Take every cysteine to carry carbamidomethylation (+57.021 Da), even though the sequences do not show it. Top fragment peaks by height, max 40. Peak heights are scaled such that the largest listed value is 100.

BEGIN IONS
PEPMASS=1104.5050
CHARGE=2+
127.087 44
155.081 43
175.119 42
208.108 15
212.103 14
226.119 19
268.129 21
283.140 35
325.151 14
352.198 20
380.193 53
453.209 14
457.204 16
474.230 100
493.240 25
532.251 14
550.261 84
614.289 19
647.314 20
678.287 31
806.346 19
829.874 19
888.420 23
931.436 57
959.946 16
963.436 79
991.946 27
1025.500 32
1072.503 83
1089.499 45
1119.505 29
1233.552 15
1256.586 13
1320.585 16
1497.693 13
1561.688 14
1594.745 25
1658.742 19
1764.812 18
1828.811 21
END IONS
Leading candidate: GPAGPP[+15.9949]GPP[+15.9949]GASGSP[+15.9949]GLQGM[+15.9949]P[+15.9949]GER (prob. 0.75)
Neutral mass: 2206.995 Da
Peak labels:
175.119  y1 +R
474.230  y4 +P[+15.9949]GE
678.287  y6 +GM[+15.9949]
806.346  y7 +Q
1089.499  y10 +P[+15.9949]GL
1233.552  y12 +GS
1320.585  y13 +S
1561.688  y16 +P[+15.9949]GA
1658.742  y17 +P
829.874  y17^2
1828.811  y19 +P[+15.9949]G
963.436  y20^2 +P
991.946  y21^2 +G
155.081  b2 +GP
226.119  b3 +A
283.140  b4 +G
380.193  b5 +P
493.240  b6 +P[+15.9949]
550.261  b7 +G
647.314  b8 +P
888.420  b11 +P[+15.9949]GA
1119.505  b14 +SGS
457.204  y4-NH3
614.289  y6-CH4SO
1025.500  y10-CH4SO
1256.586  y13-CH4SO
1497.693  y16-CH4SO
1594.745  y17-CH4SO
1764.812  y19-CH4SO
931.436  y20-CH4SO^2
959.946  y21-CH4SO^2
208.108  b3-H2O
532.251  b7-H2O
127.087  a2
352.198  a5
1072.503  precursor-CH4SO^2
268.129  int. GPP[+15.9949]
325.151  int. GPP[+15.9949]G

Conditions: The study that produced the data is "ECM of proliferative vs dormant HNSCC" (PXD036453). Species listed for the study: Homo sapiens and Mus musculus. Experimental condition: strain: HEp3; material: tumor xenograft; health: head and neck squamous cell carcinoma; tumor state: dormant; extract: decellularized ECM-enriched insoluble fraction. Proteolysis: trypsin. What were the spectra measured on? LTQ Orbitrap Velos.